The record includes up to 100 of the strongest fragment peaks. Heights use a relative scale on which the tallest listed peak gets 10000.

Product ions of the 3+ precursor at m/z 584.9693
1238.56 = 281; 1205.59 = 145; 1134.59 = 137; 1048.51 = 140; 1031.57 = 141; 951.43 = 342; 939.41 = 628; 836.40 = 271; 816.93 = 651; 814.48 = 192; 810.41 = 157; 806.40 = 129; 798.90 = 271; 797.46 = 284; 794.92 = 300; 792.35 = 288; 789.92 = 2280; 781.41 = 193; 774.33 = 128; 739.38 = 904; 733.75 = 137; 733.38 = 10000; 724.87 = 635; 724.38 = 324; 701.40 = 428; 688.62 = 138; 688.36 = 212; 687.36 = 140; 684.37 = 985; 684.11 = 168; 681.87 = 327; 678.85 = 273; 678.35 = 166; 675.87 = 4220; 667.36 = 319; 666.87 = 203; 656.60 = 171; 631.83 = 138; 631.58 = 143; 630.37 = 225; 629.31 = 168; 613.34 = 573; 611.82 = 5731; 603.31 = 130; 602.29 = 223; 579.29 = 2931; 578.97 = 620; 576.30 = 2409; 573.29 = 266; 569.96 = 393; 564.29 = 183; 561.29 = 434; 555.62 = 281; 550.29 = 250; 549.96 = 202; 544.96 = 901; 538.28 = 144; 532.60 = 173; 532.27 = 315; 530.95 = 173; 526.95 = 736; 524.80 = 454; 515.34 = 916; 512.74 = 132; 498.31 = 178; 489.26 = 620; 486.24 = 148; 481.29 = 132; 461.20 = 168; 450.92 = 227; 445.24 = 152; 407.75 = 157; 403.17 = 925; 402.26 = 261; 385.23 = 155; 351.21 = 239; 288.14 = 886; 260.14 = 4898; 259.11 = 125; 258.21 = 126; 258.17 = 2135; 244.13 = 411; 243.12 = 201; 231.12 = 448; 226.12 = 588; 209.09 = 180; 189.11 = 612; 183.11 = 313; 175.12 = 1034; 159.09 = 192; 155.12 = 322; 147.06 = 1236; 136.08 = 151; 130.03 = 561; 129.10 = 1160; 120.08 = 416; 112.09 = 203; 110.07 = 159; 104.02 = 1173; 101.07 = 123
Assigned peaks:
- 175.12: y1
- 402.26: y3
- 515.34: y4
- 258.17: y4(2+)
- 630.37: y5
- 701.40: y6
- 351.21: y6(2+)
- 814.48: y7
- 407.75: y7(2+)
- 481.29: y8(2+)
- 524.80: y9(2+)
- 576.30: y10(2+)
- 611.82: y11(2+)
- 675.87: y12(2+)
- 450.92: y12(3+)
- 733.38: y13(2+)
- 489.26: y13(3+)
- 789.92: y14(2+)
- 526.95: y14(3+)
- 288.14: b2
- 403.17: b3
- 602.29: b5
- 792.35: b7
- 939.41: b8
- 1238.56: b11
- 385.23: y3-17
- 498.31: y4-17
- 613.34: y5-17
- 684.37: y6-17
- 797.46: y7-17
- 1031.57: y9-17
- 1134.59: y10-17
- 1205.59: y11-17
- 603.31: y11-17(2+)
- 666.87: y12-18(2+)
- 667.36: y12-17(2+)
- 724.38: y13-18(2+)
- 724.87: y13-17(2+)
- 781.41: y14-17(2+)
- 774.33: b7-18
- 461.20: b8-18(2+)
- 147.06: a1
- 260.14: a2
- 578.97: parent-18(3+)
- 579.29: parent-17(3+)
- 244.13: int(DK)
- 112.09: R-17 immonium
- 120.08: F immonium
Likeliest peptide: C[Propionamide]LDKACSFLADLARR (highly likely)
PTMs: propionamide on C1; Elemental formula: C74H125N23O22S2; Share of listed intensity explained: 76%; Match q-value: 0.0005; From protein: Small ribosomal subunit protein uS2 (rpsB, B2UPX6); Protein positions: 49-63; Taxon: Akkermansia muciniphila; Observed mass: 1751.886 Da

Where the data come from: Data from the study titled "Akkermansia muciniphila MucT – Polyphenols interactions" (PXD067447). Species sampled: Akkermansia muciniphila ATCC BAA-835. Conditions of this sample: strain: MucT (ATCC BAA-835); material: cells; medium: basal medium; treatment: vehicle control; time: 12 h. Proteins were subjected to digestion with trypsin. The mass spectrometer used was Orbitrap Exploris 480, with HCD as the fragmentation method.